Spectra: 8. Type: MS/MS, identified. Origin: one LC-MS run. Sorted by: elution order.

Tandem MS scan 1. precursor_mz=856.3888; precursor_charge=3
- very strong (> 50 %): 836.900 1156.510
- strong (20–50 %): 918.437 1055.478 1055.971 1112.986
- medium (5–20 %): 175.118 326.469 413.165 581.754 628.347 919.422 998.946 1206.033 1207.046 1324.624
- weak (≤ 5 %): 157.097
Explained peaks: y1 175.118, y6 628.347, y15^2+ 836.900, y16^2+ 918.437, y18^2+ 1055.478, y19^2+ 1112.986, y20^2+ 1156.510, y21^2+ 1206.033, b2 157.097, y12-17 1324.624, y18^2+ iso1 1055.971
What it could be:
1) GVVSDNC[Carbamidomethyl]YPFSGREQNEASPTPR, highly likely, 90%
Molecular formula: C107H163N33O39S | Theoretical neutral mass: 2566.1507 Da | Matched intensity: 77% | Organism: Mus musculus

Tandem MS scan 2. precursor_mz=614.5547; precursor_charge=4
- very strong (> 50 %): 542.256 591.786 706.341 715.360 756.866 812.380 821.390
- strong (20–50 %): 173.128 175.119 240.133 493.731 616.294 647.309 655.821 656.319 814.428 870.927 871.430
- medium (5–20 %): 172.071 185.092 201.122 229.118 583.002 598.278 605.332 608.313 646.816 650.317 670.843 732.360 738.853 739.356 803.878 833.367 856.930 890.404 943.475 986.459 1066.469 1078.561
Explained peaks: y1 175.119, y8^2+ 542.256, y9^2+ 591.786, y10^2+ 655.821, y11^2+ 706.341, y12^2+ 756.866, y13^2+ 821.390, y14^2+ 870.927, b6 616.294, b7 715.360, b8 814.428, b9 943.475, y8-17 1066.469, y10-18^2+ 646.816, y10-17^2+ 647.309, y13-18^2+ 812.380, b4-17^2+ 185.092, b6-18 598.278, int. EV-28 201.122, int. EV 229.118, y10^2+ iso1 656.319, y14^2+ iso1 871.430
What it could be:
1) GAEKTEVVETTQVYTEEETRR, highly likely, 90%
Molecular formula: C102H167N29O41 | Theoretical neutral mass: 2454.1874 Da | Matched intensity: 74% | Organism: Mus musculus

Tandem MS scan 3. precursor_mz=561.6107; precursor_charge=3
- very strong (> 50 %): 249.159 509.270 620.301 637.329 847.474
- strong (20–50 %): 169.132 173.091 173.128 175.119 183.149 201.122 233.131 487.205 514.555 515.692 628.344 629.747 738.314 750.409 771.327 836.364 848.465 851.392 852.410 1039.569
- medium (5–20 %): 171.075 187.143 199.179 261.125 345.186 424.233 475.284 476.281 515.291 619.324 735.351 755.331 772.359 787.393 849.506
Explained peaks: y5 509.270, y6 637.329, y7 750.409, y8 847.474, y8^2+ 424.233, b2 261.125, b7 836.364, y2-17 201.122, y6-18 619.324, y6-17 620.301, b7-64 772.359, a2 233.131
What it could be:
1) M[Oxidation]LDM[Oxidation]KANPIQGFSAK, highly likely, 90%
Molecular formula: C72H119N19O23S2 | Theoretical neutral mass: 1681.8168 Da | Matched intensity: 40% | Organism: Mus musculus

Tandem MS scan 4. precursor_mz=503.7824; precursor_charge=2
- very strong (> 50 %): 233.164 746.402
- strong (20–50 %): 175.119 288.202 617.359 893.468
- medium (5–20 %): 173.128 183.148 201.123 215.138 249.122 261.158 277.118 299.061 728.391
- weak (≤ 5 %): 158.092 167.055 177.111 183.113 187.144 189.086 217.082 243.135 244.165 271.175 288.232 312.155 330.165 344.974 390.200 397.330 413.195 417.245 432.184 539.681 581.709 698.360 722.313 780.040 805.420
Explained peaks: y1 175.119, y2 288.202, y3 417.245, y5 617.359, y6 746.402, y7 893.468, b2 261.158, b3 390.200, y1-17 158.092, y2-17 271.175, y6-18 728.391, a2 233.164, int. LS-28 173.128, int. LS-18 183.113, int. SE-28 189.086, int. LS 201.123, int. EL-28 215.138, int. SE 217.082, int. EL 243.135, int. FE-28 249.122, int. FE 277.118, int. ELS-18 312.155, int. ELS 330.165
What it could be:
1) LFELSELR, almost certain, 99%
Molecular formula: C46H75N11O14 | Theoretical neutral mass: 1005.5495 Da | Matched intensity: 87% | Organism: Mus musculus

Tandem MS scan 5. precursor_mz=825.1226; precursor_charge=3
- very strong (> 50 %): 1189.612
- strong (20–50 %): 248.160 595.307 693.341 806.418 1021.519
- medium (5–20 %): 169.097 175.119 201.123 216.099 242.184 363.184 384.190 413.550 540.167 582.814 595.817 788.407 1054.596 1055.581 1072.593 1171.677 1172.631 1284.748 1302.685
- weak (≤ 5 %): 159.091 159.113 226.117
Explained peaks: y2 248.160, y3 363.184, y7 693.341, y8 806.418, y10 1021.519, y12 1189.612, y12^2+ 595.307, y13 1302.685, b2 242.184, b11 1072.593, b12 1171.677, b13 1284.748, y8-18 788.407, b11-18 1054.596, b11-17 1055.581, int. PA 169.097, int. TV 201.123, int. QS 216.099, int. PASQ 384.190
What it could be:
1) LKTVTSGGIQSVLPASQLGSSVDTK, highly likely, 90%
Molecular formula: C106H185N29O38 | Theoretical neutral mass: 2472.3435 Da | Matched intensity: 84% | Organism: Mus musculus

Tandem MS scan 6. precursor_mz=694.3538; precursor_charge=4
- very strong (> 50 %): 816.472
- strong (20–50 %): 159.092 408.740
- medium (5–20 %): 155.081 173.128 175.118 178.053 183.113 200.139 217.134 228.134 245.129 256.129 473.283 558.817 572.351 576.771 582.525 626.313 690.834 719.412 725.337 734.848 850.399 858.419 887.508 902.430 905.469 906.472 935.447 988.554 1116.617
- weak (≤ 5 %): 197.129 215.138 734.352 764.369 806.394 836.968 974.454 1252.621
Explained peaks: y1 175.118, y4 473.283, y5 572.351, y6 719.412, y7 816.472, y7^2+ 408.740, y8 887.508, y9 988.554, b11^2+ 576.771, b12^2+ 626.313, b13^2+ 690.834, b14^2+ 734.352, b16^2+ 858.419, b14-18^2+ 725.337, b18-18^2+ 935.447, a2 215.138, int. VQ-28 200.139, int. PF-28 217.134, int. VQ 228.134, int. PF 245.129, int. PSA 256.129
What it could be:
1) EIGHKNPSAM[Oxidation]AVESFTATAPFVQIGR, highly likely, 90%
Molecular formula: C122H192N34O38S | Theoretical neutral mass: 2773.3857 Da | Matched intensity: 64% | Organism: Mus musculus

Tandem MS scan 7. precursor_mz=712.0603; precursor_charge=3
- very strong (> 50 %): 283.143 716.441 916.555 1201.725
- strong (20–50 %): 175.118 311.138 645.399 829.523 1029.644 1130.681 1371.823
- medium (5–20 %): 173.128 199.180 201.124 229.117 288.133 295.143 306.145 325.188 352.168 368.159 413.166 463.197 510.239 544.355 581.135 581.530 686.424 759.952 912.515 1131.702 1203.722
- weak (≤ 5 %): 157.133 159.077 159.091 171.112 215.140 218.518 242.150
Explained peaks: y1 175.118, y5 544.355, y6 645.399, y7 716.441, y8 829.523, y9 916.555, y10 1029.644, y11 1130.681, y12 1201.725, y14 1371.823, y14^2+ 686.424, y15^2+ 759.952, y18^2+ 912.515, b2 311.138, b3 368.159, a2 283.143, int. GT 159.077, int. GI 171.112, int. IS-28 173.128, int. IS 201.124, int. TI 215.140, int. GIA 242.150, int. FGT-18 288.133, int. FF 295.143, int. FGT 306.145
What it could be:
1) YFGTFFGIATISLATGALKR, almost certain, 99%
Molecular formula: C102H156N24O26 | Theoretical neutral mass: 2133.1623 Da | Matched intensity: 87% | Organism: Mus musculus

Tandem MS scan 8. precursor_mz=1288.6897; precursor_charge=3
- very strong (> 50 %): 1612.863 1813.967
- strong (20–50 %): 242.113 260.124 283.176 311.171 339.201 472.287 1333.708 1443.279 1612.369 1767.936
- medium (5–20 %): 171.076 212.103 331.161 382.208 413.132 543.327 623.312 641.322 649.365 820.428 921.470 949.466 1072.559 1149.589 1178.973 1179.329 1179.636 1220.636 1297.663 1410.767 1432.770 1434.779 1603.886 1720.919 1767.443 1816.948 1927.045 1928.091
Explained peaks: y4 472.287, y5 543.327, y7 820.428, y8 949.466, y10 1149.589, y11 1220.636, y12 1333.708, y17 1813.967, y18 1927.045, y26^2+ 1443.279, y29^2+ 1612.369, y33^2+ 1767.443, b3 260.124, b4 331.161, b8 641.322, b15 1432.770, y26-17^2+ 1434.779, y29-17^2+ 1603.886, b2-18 171.076, b3-18 242.113, b8-18 623.312, int. PN 212.103, int. PGGV 311.171, int. PLQ 339.201, int. LPNG 382.208, y29^2+ iso1 1612.863, y33^2+ iso1 1767.936
What it could be:
1) TSAAPGGVPLQPQDLEFTKLPNGLVIASLENYAPLSR, highly likely, 90%
Molecular formula: C174H279N45O54 | Theoretical neutral mass: 3863.0469 Da | Matched intensity: 79% | Organism: Mus musculus

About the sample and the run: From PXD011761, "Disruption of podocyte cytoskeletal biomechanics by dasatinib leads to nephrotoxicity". The sample originates from Mus musculus. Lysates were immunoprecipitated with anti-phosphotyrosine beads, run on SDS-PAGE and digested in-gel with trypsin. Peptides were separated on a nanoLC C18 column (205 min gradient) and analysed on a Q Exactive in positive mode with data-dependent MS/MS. Sample conditions: strain: conditionally immortalized mouse podocyte line; material: differentiated podocytes (cultured cells); treatment: dasatinib; dose: 2 µM; time: 1 h treatment; extract: phosphotyrosine immunoprecipitation, in-gel trypsin digest. Digestion enzyme: trypsin. What were the spectra measured on? Q Exactive.